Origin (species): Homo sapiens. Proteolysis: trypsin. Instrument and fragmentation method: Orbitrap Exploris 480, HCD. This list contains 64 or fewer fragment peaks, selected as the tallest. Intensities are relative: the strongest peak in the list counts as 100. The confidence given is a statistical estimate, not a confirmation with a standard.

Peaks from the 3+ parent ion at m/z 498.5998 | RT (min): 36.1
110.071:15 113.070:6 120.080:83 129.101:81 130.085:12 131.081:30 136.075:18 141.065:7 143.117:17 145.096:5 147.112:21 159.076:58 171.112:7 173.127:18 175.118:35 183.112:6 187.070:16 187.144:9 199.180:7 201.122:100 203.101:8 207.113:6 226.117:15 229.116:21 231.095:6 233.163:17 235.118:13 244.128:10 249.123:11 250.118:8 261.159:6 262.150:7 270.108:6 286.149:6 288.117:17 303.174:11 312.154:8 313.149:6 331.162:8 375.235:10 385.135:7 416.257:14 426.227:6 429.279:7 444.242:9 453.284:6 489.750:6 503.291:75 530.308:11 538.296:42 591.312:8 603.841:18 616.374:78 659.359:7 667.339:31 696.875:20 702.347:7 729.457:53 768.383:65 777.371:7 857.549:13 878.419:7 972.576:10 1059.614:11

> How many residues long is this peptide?
Length: 13 residues.

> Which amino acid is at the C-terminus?
Arginine [R].

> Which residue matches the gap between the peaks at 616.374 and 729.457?
The interval measures 113.083 and matches leucine or isoleucine (L/I), residue mass 113.084.

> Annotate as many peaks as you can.
120.080 = imm. F; 131.081 = a2+; 141.065 = b2-H2O+; 159.076 = b2+; 173.127 = internal LS-CO; 175.118 = y1+; 183.112 = internal LS-H2O; 187.070 = internal GE; 201.122 = internal LS; 244.128 = internal DK; 270.108 = b3-H2O+; 286.149 = y2-NH3+; 288.117 = b3+; 303.174 = y2+; 416.257 = y3+; 429.279 = y7++; 444.242 = internal SDKL; 503.291 = y4+; 530.308 = y9++; 603.841 = y10++; 616.374 = y5+; 659.359 = y11-H2O++; 696.875 = y12++; 729.457 = y6+; 857.549 = y7+; 878.419 = b8+; 972.576 = y8+; 1059.614 = y9+

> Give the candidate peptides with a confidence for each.
TGEFSDKLLSLQR
How sure: almost certain, 99%

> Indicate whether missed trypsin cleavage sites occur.
No cut occurred after K7, so the count is 1.

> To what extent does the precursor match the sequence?
From the calculated m/z, 498.6035, an error of -7.3 ppm follows.

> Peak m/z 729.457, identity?
The ion y6+ gives the peak at m/z 729.457; it corresponds to the last 6 residues (LLSLQR), charge 1+.

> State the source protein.
Tripartite motif-containing protein 26 (TRIM26, Q12899), residues 283 to 295.